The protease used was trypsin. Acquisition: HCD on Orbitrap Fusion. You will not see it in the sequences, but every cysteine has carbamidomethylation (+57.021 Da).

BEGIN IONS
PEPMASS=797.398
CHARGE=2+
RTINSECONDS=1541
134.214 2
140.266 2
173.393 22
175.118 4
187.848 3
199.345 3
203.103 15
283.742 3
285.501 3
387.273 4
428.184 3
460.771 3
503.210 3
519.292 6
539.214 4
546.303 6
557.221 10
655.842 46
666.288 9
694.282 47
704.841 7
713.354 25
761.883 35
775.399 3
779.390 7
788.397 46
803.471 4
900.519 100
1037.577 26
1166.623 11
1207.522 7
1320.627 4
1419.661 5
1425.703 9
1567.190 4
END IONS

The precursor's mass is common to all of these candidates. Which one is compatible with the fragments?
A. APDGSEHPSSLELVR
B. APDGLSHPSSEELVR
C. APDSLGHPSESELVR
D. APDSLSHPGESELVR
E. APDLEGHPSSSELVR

A (APDGSEHPSSLELVR). b and y ion matches: 15 for A, 9 for B, 9 for C, 9 for D and 9 for E.

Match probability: 0.99
Fragment annotation:
y1 175.118
y3 387.273
y7 803.471
y8 900.519
y9 1037.577
y9++ 519.292
y10 1166.623
y12++ 655.842
y13 1425.703
y13++ 713.354
y14++ 761.883
b5 428.184
b6 557.221
b7 694.282
b12 1207.522
y13-NH3++ 704.841
b6-H2O 539.214
a7 666.288
p-H2O++ 788.397